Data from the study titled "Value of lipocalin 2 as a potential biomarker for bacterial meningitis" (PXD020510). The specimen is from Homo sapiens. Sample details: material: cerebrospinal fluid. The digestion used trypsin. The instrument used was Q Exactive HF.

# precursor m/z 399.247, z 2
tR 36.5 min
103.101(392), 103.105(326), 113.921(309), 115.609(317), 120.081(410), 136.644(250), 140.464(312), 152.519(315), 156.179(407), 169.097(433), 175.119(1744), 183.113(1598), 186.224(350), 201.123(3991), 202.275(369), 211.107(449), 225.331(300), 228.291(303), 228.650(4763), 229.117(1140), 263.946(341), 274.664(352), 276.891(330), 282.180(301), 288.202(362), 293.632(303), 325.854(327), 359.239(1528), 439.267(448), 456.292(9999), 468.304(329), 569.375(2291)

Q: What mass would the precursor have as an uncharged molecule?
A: (m/z − 1.00728) × 2 = 796.479 Da.

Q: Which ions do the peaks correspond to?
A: {"169.10": "internal-PA", "175.12": "y1+", "201.12": "a2+", "211.11": "b2-H2O+", "228.65": "y4++", "229.12": "b2+", "282.18": "internal-LPA", "288.20": "y2+", "359.24": "y3+", "439.27": "y4-NH3+", "456.29": "y4+", "569.38": "y5+"}

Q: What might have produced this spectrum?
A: EVLPAIR [confident]